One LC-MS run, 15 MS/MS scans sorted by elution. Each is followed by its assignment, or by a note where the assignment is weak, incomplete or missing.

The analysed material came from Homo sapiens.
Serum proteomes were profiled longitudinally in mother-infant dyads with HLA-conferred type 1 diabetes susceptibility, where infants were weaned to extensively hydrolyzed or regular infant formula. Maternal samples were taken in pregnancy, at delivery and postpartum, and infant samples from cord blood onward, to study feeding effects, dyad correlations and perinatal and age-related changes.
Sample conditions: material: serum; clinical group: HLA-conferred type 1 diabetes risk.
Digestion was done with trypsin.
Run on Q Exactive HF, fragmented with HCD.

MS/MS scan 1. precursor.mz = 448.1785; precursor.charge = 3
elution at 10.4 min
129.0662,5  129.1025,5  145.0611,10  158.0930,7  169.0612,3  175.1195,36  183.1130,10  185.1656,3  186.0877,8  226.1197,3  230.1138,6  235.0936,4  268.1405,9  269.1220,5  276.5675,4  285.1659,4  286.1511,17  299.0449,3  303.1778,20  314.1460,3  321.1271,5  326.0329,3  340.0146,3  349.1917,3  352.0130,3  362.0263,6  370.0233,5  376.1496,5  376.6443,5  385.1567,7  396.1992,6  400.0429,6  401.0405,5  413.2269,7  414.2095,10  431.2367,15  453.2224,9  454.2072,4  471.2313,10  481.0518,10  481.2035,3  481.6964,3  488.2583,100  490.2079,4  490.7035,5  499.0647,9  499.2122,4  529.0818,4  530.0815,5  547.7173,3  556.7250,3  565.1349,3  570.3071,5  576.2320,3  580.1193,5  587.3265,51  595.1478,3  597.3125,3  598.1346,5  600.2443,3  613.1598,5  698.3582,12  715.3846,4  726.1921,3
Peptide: SGSDEVQVGQQR and an iron(III) ion in place of three protons (+52.911 Da), position not fixed by the fragments (fairly high, 90%)
Annotated peaks: 145.0611 b2 | 158.0930 y1-NH3 | 175.1195 y1 | 186.0877 int GQ | 285.1659 y2-H2O | 286.1511 y2-NH3 | 303.1778 y2 | 314.1460 int GQQ | 413.2269 y3-H2O | 414.2095 y3-NH3 | 431.2367 y3 | 471.2313 y4-NH3 | 488.2583 y4 | 587.3265 y5 | 698.3582 y6-NH3 | 715.3846 y6

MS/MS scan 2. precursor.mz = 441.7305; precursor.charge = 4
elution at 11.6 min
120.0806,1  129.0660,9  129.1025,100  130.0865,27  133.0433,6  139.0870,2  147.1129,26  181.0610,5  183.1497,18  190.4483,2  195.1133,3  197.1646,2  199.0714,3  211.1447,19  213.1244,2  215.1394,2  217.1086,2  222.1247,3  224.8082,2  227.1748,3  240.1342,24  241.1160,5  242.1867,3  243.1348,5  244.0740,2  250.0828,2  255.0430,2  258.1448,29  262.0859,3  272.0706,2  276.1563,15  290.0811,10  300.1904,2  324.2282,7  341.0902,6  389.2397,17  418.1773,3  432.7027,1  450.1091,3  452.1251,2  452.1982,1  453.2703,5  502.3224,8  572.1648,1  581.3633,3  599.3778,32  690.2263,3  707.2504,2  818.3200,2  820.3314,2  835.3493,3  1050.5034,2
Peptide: unknown

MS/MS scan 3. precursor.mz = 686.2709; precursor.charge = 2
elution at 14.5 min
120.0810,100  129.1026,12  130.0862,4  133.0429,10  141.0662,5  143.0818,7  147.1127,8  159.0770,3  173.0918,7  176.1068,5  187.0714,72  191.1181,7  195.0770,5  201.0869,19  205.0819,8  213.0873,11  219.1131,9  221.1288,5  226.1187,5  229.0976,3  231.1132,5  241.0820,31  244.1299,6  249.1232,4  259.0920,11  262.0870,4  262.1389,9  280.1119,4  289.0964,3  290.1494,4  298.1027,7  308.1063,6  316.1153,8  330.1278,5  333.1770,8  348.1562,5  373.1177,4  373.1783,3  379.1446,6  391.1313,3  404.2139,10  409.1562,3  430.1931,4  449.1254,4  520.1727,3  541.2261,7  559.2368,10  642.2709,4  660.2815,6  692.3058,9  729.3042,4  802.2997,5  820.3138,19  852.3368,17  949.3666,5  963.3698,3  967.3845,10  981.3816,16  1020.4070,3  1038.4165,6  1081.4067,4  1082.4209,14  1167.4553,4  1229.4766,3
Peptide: ADDKETC(cam)FAEEG (high, 99%)
Modifications: carbamidomethylation on C7
Calculated monoisotopic mass: 1370.5296 Da
Error: -1.7 ppm
Termini: one end was not made by the enzyme
Annotated peaks: 120.0810 Imm-F | 133.0429 Imm-C(cam) | 159.0770 a2 | 173.0918 int AE-CO | 187.0714 b2 | 191.1181 int FA-CO | 201.0869 int AE | 205.0819 y2 | 219.1131 int FA | 241.0820 int EE-H2O | 244.1299 int DK | 259.0920 int EE | 262.0870 int TC(cam) | 280.1119 int C(cam)F-CO | 308.1063 int C(cam)F | 316.1153 y3-H2O | 330.1278 int AEE | 348.1562 int FAE | 373.1177 int ETC(cam)-H2O | 379.1446 int C(cam)FA | 391.1313 int ETC(cam) | 409.1562 int TC(cam)F | 430.1931 b4 | 541.2261 b5-H2O | 559.2368 b5 | 642.2709 b6-H2O | 660.2815 b6 | 802.2997 b7-H2O | 820.3138 b7 | 949.3666 b8-H2O | 967.3845 b8 | 1020.4070 b9-H2O | 1038.4165 b9 | 1167.4553 b10

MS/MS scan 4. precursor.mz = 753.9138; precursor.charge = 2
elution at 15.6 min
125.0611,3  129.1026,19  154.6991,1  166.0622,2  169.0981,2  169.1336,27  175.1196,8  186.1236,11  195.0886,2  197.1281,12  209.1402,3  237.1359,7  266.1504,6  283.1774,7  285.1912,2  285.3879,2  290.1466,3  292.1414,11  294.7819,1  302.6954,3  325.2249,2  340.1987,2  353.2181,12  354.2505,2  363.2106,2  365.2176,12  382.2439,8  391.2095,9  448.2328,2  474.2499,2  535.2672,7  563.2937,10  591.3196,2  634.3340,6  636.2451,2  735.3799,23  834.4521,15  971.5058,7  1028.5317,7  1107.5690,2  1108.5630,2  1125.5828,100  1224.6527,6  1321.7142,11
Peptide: GKPVPGHVTVSIC(cam)R (high, 99%)
Modifications: carbamidomethylation on C13
Calculated monoisotopic mass: 1505.8137 Da
Error: -0.4 ppm
Termini: one end was not made by the enzyme
Annotated peaks: 169.0981 b2-NH3 | 169.1336 int PV-CO | 175.1196 y1 | 186.1236 b2 | 195.0886 int GH | 197.1281 int PV | 209.1402 int HV-CO | 237.1359 int HV | 266.1504 b3-NH3 | 283.1774 b3 | 292.1414 int PGH | 325.2249 int KPV | 354.2505 a4 | 365.2176 b4-NH3 | 382.2439 b4 | 391.2095 int VPGH | 448.2328 y3 | 535.2672 y4 | 563.2937 y10++ | 634.3340 y5 | 735.3799 y6 | 834.4521 y7 | 971.5058 y8 | 1028.5317 y9 | 1107.5690 y10-H2O | 1108.5630 y10-NH3 | 1125.5828 y10 | 1224.6527 y11 | 1321.7142 y12

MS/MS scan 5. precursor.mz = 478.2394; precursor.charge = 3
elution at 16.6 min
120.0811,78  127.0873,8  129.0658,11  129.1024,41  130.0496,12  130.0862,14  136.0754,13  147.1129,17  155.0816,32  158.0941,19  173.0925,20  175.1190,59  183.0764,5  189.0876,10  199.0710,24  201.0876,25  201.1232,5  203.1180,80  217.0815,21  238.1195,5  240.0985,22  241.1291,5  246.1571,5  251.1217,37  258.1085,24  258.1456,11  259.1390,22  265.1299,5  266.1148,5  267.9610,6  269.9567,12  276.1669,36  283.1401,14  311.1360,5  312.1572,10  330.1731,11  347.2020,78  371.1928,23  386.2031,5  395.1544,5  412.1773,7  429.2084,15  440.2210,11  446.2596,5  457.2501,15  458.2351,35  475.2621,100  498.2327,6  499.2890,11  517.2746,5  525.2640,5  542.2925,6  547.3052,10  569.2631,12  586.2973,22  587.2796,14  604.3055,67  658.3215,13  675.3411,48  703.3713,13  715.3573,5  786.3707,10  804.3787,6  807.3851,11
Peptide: (carb)-KQELSEAEQATR (fairly high, 85%)
Modifications: carbamylation on the N-terminus
Calculated monoisotopic mass: 1431.6954 Da
Error: +0.7 ppm
Annotated peaks: 155.0816 int AT-H2O | 158.0941 y1-NH3 | 173.0925 int AT | 175.1190 y1 | 183.0764 int EA-H2O | 189.0876 int SE-CO | 199.0710 int SE-H2O | 201.0876 int EA | 201.1232 int LS | 217.0815 int SE | 240.0985 int QE-H2O | 258.1085 int QE | 259.1390 y2-NH3 | 276.1669 y2 | 283.1401 b2-NH3 | 330.1731 y3-NH3 | 347.2020 y3 | 371.1928 int QEL | 412.1773 b3-NH3 | 429.2084 b3 | 457.2501 y4-H2O | 458.2351 y4-NH3 | 475.2621 y4 | 525.2640 b4-NH3 | 542.2925 b4 | 586.2973 y5-H2O | 587.2796 y5-NH3 | 604.3055 y5 | 658.3215 y6-NH3 | 675.3411 y6 | 786.3707 y7-H2O | 804.3787 y7

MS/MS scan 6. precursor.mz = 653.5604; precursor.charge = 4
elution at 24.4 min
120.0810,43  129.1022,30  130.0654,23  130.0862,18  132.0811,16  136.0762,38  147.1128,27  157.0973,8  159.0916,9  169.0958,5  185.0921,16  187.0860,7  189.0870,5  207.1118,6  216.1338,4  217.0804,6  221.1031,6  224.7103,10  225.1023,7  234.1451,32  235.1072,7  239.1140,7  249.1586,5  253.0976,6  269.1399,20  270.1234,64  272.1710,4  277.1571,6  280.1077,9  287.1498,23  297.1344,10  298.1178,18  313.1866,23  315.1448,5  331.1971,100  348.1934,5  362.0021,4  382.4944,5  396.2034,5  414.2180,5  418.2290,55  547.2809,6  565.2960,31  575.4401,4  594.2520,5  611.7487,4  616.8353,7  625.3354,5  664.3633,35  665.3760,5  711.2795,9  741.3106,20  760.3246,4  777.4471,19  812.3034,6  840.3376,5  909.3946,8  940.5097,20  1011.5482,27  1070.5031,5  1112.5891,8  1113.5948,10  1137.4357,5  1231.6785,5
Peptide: QWVSEEHEEAHHTAYLVFSPSK (high, 99%)
Modifications: none
Calculated monoisotopic mass: 2610.2139 Da
Error: -0.5 ppm
Termini: one end was not made by the enzyme
Annotated peaks: 120.0810 Imm-F | 129.1022 y1-H2O | 130.0862 y1-NH3 | 136.0762 Imm-Y | 147.1128 y1 | 157.0973 y3-H2O++ | 159.0916 Imm-W | 185.0921 int SP | 189.0870 int SE-CO | 207.1118 int AY-CO | 216.1338 y2-H2O | 217.0804 int SE | 221.1031 int HT-H2O | 234.1451 y2 | 235.1072 int AY | 239.1140 int HT | 287.1498 a2 | 297.1344 b2-H2O | 298.1178 b2-NH3 | 313.1866 y3-H2O | 315.1448 b2 | 331.1971 y3 | 348.1934 int AYL | 396.2034 b3-H2O | 414.2180 b3 | 418.2290 y4 | 547.2809 y5-H2O | 565.2960 y5 | 625.3354 y11++ | 664.3633 y6 | 741.3106 b6-H2O | 777.4471 y7 | 909.3946 b15-NH3++ | 940.5097 y8 | 1011.5482 y9 | 1112.5891 y10 | 1113.5948 y10 M+1 | 1137.4357 b9-NH3

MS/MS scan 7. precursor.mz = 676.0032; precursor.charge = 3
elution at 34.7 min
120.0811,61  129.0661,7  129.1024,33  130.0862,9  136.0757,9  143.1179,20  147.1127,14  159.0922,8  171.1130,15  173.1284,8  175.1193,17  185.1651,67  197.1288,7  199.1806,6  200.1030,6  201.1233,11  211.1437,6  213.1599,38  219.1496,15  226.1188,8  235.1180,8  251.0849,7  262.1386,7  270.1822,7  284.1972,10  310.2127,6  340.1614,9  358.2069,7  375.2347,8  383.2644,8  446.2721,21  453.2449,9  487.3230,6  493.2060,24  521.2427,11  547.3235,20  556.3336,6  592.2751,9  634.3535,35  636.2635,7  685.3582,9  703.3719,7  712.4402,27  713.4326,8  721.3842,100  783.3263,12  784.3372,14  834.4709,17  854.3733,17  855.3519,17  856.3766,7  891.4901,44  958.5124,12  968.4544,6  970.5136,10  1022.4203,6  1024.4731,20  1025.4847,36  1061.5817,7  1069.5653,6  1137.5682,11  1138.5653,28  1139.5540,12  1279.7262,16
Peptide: AGAFCLSEDAGLGISSTASLR (high, 99%)
Modifications: none
Calculated monoisotopic mass: 2024.9837 Da
Error: +2.0 ppm
Annotated peaks: 120.0811 Imm-F | 129.0661 b2 | 175.1193 y1 | 200.1030 b3 | 284.1972 int LGI | 358.2069 y3-NH3 | 375.2347 y3 | 446.2721 y4 | 547.3235 y5 | 634.3535 y6 | 703.3719 y7-H2O | 721.3842 y7 | 834.4709 y8 | 891.4901 y9 | 1022.4203 b11

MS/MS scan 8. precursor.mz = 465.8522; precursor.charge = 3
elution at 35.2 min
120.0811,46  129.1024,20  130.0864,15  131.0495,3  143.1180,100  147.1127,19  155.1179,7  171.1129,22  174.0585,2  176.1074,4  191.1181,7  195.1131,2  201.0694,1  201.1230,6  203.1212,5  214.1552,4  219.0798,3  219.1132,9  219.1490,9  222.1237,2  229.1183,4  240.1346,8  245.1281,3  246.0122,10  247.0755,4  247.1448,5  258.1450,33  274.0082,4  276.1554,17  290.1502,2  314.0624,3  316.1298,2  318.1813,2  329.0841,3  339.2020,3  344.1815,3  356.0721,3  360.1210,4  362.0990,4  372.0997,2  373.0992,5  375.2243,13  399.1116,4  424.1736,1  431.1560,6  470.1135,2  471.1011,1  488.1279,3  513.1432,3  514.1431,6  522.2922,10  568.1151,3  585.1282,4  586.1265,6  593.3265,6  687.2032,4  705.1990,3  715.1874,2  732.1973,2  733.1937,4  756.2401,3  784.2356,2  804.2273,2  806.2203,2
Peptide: AVMDDFAAFVEK, carrying an iron(III) ion in place of three protons (+52.911 Da) at an undetermined site (fairly high, 90%)
Annotated peaks: 120.0811 Imm-F | 129.1024 y1-H2O | 130.0864 y1-NH3 | 143.1180 a2 | 147.1127 y1 | 171.1129 b2 | 191.1181 int FA-CO | 201.1230 int VE-CO | 219.1132 int FA | 219.1490 int FV-CO | 229.1183 int VE | 247.1448 int FV | 258.1450 y2-H2O | 276.1554 y2 | 290.1502 int FAA | 318.1813 int AFV | 375.2243 y3 | 522.2922 y4 | 593.3265 y5

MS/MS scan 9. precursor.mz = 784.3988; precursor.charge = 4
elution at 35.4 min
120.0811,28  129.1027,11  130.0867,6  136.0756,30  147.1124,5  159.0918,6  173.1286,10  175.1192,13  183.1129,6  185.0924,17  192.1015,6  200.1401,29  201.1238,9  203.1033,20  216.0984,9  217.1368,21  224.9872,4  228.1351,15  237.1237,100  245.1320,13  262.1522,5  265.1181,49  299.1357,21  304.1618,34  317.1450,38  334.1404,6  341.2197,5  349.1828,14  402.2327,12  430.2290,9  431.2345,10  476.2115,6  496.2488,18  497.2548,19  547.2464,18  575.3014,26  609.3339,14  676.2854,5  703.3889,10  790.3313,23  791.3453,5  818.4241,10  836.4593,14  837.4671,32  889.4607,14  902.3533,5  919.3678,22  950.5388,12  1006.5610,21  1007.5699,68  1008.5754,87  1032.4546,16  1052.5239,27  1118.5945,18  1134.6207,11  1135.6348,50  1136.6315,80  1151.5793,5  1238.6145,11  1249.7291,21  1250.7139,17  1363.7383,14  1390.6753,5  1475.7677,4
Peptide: SILQM(ox)SLDHHIVTPLTSLVIENEAGDER via the M+1 peak (low, 45%) or SILQ(deam)M(ox)SLDHHIVTPLTSLVIENEAGDER (very low, 30%)
The extra dalton could be deamidation or an isotope peak.
Annotated peaks (best match): 173.1286 a2 | 175.1192 y1 | 183.1129 b2-H2O | 201.1238 b2 | 265.1181 y5-H2O++ | 304.1618 y2 | 476.2115 y4 | 547.2464 y5 | 676.2854 y6 | 790.3313 y7 | 902.3533 y8-NH3 | 919.3678 y8 | 1032.4546 y9

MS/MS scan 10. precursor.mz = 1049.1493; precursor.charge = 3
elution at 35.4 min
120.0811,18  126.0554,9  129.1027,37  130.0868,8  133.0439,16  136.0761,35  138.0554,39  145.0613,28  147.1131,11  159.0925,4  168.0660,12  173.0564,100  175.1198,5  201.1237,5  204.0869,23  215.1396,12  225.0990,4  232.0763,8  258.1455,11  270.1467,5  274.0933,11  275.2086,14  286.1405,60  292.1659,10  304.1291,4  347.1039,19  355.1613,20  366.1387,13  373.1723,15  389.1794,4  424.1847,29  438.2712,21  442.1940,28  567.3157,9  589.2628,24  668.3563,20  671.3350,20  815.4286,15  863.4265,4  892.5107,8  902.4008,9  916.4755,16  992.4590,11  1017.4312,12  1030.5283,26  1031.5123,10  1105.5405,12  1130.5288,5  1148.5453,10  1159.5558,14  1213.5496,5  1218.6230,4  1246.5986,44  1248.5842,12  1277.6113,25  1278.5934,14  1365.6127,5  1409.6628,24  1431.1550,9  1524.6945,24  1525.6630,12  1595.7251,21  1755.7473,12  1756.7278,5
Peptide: (carb)-ELSSFIDKGQELC(cam)ADYSENTFTEYKK (fairly high, 90%)
Modifications: carbamylation on the N-terminus and carbamidomethylation on C13
Calculated monoisotopic mass: 3144.4234 Da
Error: +0.9 ppm
Annotated peaks: 120.0811 Imm-F | 129.1027 y1-H2O | 130.0868 y1-NH3 | 133.0439 Imm-C(cam) | 136.0761 Imm-Y | 145.0613 a1 | 147.1131 y1 | 173.0564 b1 | 201.1237 int LS | 232.0763 int C(cam)A | 258.1455 a2 | 275.2086 y2 | 286.1405 b2 | 292.1659 int YK | 347.1039 int C(cam)AD | 355.1613 b3-H2O | 373.1723 b3 | 438.2712 y3 | 442.1940 b4-H2O | 567.3157 y4 | 589.2628 b5-H2O | 668.3563 y5 | 815.4286 y6 | 916.4755 y7 | 1030.5283 y8 | 1159.5558 y9 | 1213.5496 y20++ | 1246.5986 y10 | 1277.6113 b11 | 1409.6628 y11 | 1524.6945 y12 | 1595.7251 y13 | 1755.7473 y14

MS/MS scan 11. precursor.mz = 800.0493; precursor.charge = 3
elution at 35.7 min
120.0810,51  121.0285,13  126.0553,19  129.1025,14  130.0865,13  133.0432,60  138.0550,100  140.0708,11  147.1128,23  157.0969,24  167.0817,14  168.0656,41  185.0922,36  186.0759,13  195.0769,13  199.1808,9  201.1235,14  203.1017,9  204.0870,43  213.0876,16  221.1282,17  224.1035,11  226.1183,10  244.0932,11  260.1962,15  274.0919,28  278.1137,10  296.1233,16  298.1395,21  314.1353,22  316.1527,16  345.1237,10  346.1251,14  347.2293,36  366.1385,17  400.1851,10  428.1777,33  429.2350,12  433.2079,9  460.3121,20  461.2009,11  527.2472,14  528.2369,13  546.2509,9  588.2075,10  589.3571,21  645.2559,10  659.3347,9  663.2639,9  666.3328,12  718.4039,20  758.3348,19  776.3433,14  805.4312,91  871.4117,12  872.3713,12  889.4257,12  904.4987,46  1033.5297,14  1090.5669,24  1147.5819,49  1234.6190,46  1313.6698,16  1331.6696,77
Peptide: ETTFN(deam)SLLC(cam)PSGGEVSEELSLK (fairly high, 95%)
Modifications: deamidation on N5 and carbamidomethylation on C9
Calculated monoisotopic mass: 2397.1257 Da
Error: +0.1 ppm
Annotated peaks: 120.0810 Imm-F | 129.1025 y1-H2O | 130.0865 y1-NH3 | 133.0432 Imm-C(cam) | 147.1128 y1 | 157.0969 int PS-CO | 167.0817 int PS-H2O | 185.0922 int PS | 201.1235 int SL | 203.1017 a2 | 213.0876 b2-H2O | 244.0932 int GGE | 260.1962 y2 | 298.1395 int N(deam)SL-H2O | 314.1353 b3-H2O | 316.1527 int N(deam)SL | 345.1237 int C(cam)PS | 346.1251 int SEE | 347.2293 y3 | 428.1777 int PSGGE | 429.2350 int N(deam)SLL | 460.3121 y4 | 461.2009 b4-H2O | 527.2472 int PSGGEV | 589.3571 y5 | 663.2639 b6-H2O | 666.3328 y13++ | 718.4039 y6 | 776.3433 b7-H2O | 805.4312 y7 | 889.4257 b8-H2O | 904.4987 y8 | 1033.5297 y9 | 1090.5669 y10 | 1147.5819 y11 | 1234.6190 y12 | 1313.6698 y13-H2O | 1331.6696 y13

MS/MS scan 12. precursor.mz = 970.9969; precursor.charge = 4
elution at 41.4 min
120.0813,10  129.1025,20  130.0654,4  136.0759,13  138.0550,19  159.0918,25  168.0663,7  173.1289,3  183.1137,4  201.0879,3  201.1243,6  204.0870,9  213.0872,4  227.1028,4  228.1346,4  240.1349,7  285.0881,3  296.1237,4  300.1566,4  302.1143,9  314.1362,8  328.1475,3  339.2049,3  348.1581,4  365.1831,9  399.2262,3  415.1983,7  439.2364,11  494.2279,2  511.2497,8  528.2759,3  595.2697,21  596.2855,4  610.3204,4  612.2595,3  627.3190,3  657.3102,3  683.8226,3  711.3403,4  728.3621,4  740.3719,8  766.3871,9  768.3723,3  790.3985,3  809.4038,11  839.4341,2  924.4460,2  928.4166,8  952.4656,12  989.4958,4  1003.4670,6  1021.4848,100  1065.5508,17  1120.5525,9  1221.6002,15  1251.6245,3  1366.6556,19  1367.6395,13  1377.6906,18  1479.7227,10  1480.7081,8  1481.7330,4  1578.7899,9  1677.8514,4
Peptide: KYFPETWIWDLVVVNSAGVAEVGVTVPDTITEW(diox)K (fairly high, 90%)
Modifications: dioxidation on W33
Calculated monoisotopic mass: 3879.9611 Da
Error: -0.7 ppm
Annotated peaks: 120.0813 Imm-F | 129.1025 y1-H2O | 136.0759 Imm-Y | 159.0918 Imm-W | 173.1289 int VT-CO | 183.1137 int VT-H2O | 201.0879 int AE | 201.1243 int VT | 213.0872 int PD | 227.1028 int PE | 228.1346 int AGV | 296.1237 int PDT-H2O | 300.1566 int VAE | 302.1143 int WD | 314.1362 int PDT | 348.1581 y2-NH3 | 365.1831 y2 | 399.2262 int VAEV | 415.1983 int IWD | 439.2364 b3 | 494.2279 y3 | 511.2497 y8++ | 595.2697 y4 | 627.3190 int PETWI | 657.3102 int PDTITE | 683.8226 b10++ | 740.3719 b11++ | 766.3871 b6 | 809.4038 y6 | 839.4341 b13++ | 924.4460 y7 | 952.4656 b7 | 989.4958 b16++ | 1003.4670 y8-H2O | 1021.4848 y8 | 1065.5508 b8 | 1120.5525 y9 | 1221.6002 y10 | 1251.6245 b9 | 1366.6556 b10 | 1377.6906 y12 | 1479.7227 b11 | 1578.7899 b12 | 1677.8514 b13

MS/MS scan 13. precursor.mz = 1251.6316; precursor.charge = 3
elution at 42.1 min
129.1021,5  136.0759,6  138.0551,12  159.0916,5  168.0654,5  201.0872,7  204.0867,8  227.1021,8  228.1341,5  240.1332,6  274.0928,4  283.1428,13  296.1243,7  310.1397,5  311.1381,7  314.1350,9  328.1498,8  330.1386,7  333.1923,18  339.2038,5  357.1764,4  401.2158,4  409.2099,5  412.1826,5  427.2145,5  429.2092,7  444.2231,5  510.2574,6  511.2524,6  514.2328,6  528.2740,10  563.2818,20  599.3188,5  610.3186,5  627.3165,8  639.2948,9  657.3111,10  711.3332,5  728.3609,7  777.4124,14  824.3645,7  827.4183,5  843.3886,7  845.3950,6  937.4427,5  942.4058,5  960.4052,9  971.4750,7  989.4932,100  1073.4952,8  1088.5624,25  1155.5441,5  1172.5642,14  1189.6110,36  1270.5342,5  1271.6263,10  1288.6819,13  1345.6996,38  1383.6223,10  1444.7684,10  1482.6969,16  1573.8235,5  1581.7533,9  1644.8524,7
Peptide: YFPETWIW(diox)DLVVVNSAGVAEVGVTVPDTITEWK (fairly high, 85%)
Modifications: dioxidation on W8
Calculated monoisotopic mass: 3751.8661 Da
Error: +1.8 ppm
Annotated peaks: 129.1021 y1-H2O | 136.0759 Imm-Y | 159.0916 Imm-W | 201.0872 int AE | 227.1021 int PE | 228.1341 int AGV | 283.1428 a2 | 296.1243 int PDT-H2O | 310.1397 int PET-H2O | 311.1381 b2 | 314.1350 int PDT | 328.1498 int PET | 330.1386 int NSAG | 333.1923 y2 | 357.1764 int GVAE | 401.2158 int TWI | 444.2231 y3-H2O | 514.2328 int PETW | 563.2818 y4 | 627.3165 int PETWI | 657.3111 int PDTITE | 777.4124 y6 | 824.3645 b6 | 937.4427 b7 | 971.4750 y8-H2O | 989.4932 y8 | 1088.5624 y9 | 1189.6110 y10 | 1270.5342 b9 | 1288.6819 y11 | 1345.6996 y12 | 1383.6223 b10 | 1444.7684 y13 | 1482.6969 b11 | 1573.8235 y14 | 1581.7533 b12 | 1644.8524 y15

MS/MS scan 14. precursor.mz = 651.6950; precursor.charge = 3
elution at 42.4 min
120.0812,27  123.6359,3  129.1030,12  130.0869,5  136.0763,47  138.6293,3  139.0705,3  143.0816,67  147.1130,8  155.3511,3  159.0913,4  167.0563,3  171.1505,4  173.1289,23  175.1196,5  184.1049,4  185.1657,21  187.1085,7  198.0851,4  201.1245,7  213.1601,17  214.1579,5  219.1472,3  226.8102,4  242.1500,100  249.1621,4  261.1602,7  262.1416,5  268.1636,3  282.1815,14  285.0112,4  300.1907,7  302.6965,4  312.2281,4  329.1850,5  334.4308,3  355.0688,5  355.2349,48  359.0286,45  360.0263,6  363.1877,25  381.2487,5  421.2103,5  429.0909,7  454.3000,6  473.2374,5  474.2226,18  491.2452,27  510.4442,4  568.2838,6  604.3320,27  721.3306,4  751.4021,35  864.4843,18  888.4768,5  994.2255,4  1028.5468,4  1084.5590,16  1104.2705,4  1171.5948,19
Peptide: (carb)-VVLVSLQSGYLFIQTDK (fairly high, 90%)
Modifications: carbamylation on the N-terminus
Calculated monoisotopic mass: 1952.0619 Da
Error: +0.7 ppm
Annotated peaks: 120.0812 Imm-F | 129.1030 y1-H2O | 130.0869 y1-NH3 | 136.0763 Imm-Y | 143.0816 b1 | 147.1130 y1 | 173.1289 int SL-CO | 185.1657 int VL-CO | 187.1085 int VS | 201.1245 int SL | 213.1601 int VL | 214.1579 a2 | 242.1500 b2 | 261.1602 int LF | 262.1416 y2 | 282.1815 int LVS-H2O | 300.1907 int LVS | 312.2281 int VLV | 329.1850 int SLQ | 355.2349 b3 | 363.1877 y3 | 421.2103 int SGYL | 454.3000 b4 | 473.2374 y4-H2O | 474.2226 y4-NH3 | 491.2452 y4 | 604.3320 y5 | 751.4021 y6 | 864.4843 y7 | 1084.5590 y9 | 1171.5948 y10

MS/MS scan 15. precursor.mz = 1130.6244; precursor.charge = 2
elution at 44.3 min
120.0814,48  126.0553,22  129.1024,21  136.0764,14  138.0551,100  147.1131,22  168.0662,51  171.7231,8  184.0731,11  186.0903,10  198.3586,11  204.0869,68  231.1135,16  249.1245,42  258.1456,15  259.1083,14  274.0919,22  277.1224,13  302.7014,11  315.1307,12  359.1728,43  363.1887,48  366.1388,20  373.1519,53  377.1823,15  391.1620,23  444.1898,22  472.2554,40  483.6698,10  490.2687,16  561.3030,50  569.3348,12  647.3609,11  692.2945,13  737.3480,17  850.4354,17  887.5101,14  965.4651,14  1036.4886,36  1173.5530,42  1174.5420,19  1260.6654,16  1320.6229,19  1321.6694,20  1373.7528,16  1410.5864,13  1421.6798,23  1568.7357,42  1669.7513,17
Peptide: (carb)-VFSLAVNLIAIDSQVLC(cam)GAVK (low, 40%)
Annotated peaks: 120.0814 Imm-F | 129.1024 y1-H2O | 147.1131 y1 | 359.1728 b3-H2O | 377.1823 b3 | 472.2554 b4-H2O | 490.2687 b4 | 561.3030 b5 | 647.3609 y6 | 887.5101 b8 | 1260.6654 y12 | 1373.7528 y13